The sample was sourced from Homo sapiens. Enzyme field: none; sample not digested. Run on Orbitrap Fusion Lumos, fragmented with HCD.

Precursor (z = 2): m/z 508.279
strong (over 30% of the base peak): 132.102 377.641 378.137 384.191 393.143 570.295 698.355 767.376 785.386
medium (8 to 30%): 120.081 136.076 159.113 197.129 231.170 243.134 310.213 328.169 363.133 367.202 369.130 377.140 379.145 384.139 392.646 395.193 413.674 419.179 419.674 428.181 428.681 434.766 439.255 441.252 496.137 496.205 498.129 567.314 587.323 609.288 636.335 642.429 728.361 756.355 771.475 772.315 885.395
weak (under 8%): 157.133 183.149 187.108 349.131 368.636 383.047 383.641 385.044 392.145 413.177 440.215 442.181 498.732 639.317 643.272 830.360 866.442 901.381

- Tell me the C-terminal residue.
  That is leucine or isoleucine (L/I).

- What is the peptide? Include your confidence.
  MPVLEQSVL, secure, 99%

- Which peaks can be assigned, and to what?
  * 132.10 = y1
* 231.17 = y2
* 310.21 = PVL internal
* 328.17 = b3
* 439.26 = PVLE internal
* 441.25 = b4
* 567.31 = PVLEQ internal
* 570.30 = b5
* 698.36 = b6
* 767.38 = b7-H2O
* 785.39 = b7
* 866.44 = b8-H2O

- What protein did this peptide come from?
  Lysine-specific demethylase 5A (KDM5A, P29375), residues 448 to 456; it is shared, with other genes numbering 1.

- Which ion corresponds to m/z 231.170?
  m/z 231.170 is identified as y2, representing the last 2 residues (VL), charge 1+.

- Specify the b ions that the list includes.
  b3, b4, b5, b6 and b7.

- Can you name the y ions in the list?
  y1 and y2.